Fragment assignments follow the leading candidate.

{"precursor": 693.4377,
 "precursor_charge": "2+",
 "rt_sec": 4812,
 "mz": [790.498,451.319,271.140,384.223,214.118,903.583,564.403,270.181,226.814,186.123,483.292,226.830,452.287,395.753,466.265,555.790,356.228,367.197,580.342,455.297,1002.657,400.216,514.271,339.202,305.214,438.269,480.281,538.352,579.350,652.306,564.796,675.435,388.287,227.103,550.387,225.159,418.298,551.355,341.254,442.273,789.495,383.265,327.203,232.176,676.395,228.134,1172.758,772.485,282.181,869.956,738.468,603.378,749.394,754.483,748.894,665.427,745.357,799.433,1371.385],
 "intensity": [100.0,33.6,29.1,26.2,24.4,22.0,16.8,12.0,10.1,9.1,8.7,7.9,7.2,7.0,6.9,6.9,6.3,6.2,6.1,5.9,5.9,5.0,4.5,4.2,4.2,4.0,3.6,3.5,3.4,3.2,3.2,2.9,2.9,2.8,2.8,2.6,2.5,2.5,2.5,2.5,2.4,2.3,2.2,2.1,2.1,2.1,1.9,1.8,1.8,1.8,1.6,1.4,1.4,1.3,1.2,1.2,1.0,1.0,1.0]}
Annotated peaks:
451.319 y1
564.403 y2
790.498 y4
903.583 y5
1002.657 y6
1172.758 y8
214.118 b2
271.140 b3
384.223 b4
483.292 b5
675.435 y3-H2O
772.485 y4-H2O
367.197 b4-NH3
466.265 b5-NH3
579.350 b6-NH3
676.395 b7-NH3
186.123 a2
356.228 a4
455.297 a5
227.103 int. PE
270.181 int. VGL
383.265 int. GLVL
305.214 cleaved tag
ID: NVGLVLPELK(tmtpro)
Estimated probability: 0.99
Modifications: a TMTpro tag on K10 | Elemental formula: C58[13C]7H113N13[15N]2O17 | Monoisotopic mass: 1384.8614 Da | Backbone bonds with an ion: 7 of 9 | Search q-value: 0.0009 | From protein: Glyceraldehyde-3-phosphate dehydrogenase (gapdh, Q6MP20) | Residues: 215-224 | Taxon: Bdellovibrio bacteriovorus

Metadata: The enzyme used for digestion was trypsin. Mass spectrometer: Orbitrap Fusion Lumos.